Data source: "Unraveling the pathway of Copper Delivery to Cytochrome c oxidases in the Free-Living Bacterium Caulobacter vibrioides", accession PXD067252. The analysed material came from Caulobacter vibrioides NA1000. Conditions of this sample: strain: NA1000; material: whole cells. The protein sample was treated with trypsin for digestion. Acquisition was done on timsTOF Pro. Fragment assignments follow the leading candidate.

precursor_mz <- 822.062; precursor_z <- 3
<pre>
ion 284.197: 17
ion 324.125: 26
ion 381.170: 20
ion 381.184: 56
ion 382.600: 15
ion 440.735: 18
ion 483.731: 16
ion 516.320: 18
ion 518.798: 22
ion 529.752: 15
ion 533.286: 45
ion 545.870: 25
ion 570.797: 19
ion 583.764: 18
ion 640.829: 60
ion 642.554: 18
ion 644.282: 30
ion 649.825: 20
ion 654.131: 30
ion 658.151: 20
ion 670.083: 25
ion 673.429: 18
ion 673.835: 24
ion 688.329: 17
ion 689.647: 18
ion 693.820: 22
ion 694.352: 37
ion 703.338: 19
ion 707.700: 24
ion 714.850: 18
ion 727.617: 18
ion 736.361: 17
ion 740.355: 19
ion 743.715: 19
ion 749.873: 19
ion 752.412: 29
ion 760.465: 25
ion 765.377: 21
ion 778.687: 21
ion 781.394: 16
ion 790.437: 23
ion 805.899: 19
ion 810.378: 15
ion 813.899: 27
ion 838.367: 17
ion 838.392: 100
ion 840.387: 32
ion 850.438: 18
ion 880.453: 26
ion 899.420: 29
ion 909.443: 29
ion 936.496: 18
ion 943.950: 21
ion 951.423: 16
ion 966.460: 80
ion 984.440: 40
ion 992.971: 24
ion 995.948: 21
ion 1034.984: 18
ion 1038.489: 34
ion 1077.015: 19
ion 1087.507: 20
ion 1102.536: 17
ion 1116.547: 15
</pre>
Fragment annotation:
381.184: y3
440.735: b9++
483.731: y10++
583.764: y12++
640.829: b13-H2O++
649.825: b13++
694.352: y6
749.873: b15++
813.899: b17++
838.392: y8
880.453: b9
909.443: y9
966.460: y10
992.971: b21++
1038.489: y21-H2O++
1077.015: b23-H2O++
1102.536: y12-CH4SO
Peptide: LISGEHVGSLAM[Oxidation]SEAGAGSDVVSM[Oxidation]K, 90%
PTMs: oxidation on M12 and oxidation on M24
Theoretical neutral mass: 2463.1621 Da
Cleavages seen: 8 of 24